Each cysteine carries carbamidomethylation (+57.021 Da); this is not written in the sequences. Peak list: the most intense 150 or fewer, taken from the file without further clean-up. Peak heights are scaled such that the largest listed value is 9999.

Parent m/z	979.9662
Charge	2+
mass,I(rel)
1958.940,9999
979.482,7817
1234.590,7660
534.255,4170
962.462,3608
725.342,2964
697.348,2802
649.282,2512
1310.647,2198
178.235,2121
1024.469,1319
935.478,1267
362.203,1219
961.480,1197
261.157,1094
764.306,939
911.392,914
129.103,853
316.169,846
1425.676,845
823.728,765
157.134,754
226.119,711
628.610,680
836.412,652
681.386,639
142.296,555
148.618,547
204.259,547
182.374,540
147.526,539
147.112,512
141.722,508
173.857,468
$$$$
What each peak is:
- y1 +K, 147.112
- y2 +N, 261.157
- y3 +T, 362.203
- y5 +GD, 534.255
- y6 +N(+0.98), 649.282
- y7 +D, 764.306
- y8 +F, 911.392
- y9 +I, 1024.469
- y11 +PI, 1234.590
- b3 +ALM, 316.169
- b7, 725.342
- b9 +PI, 935.478
- b12 +IFD, 1310.647
- b13 +N(+0.98), 1425.676
- y1-H2O, 129.103
- a2, 157.134
- a7, 697.348
- precursor, 1958.940
Best match: ALMASNHPIIFDN(+0.98)GDTNK (99%)
Modified residues: deamidation on N13; Chemical formula: C84H131N23O29S; Monoisotopic mass: 1957.9204 Da; Mass error: -1.3 ppm; Matched intensity: 66%; Bond coverage: 10 of 17; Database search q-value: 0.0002; Organism: Trichoplusia ni; Neutral mass: 1957.918 Da

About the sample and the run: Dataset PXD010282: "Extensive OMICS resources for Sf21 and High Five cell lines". Species in the dataset: Spodoptera frugiperda and Trichoplusia ni. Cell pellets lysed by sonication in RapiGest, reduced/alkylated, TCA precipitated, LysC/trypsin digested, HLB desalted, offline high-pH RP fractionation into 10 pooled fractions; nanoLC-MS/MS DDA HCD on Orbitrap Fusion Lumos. Protein cleavage by trypsin. Fragment m/z values are singly charged equivalents where a charge could be assigned, and as recorded otherwise.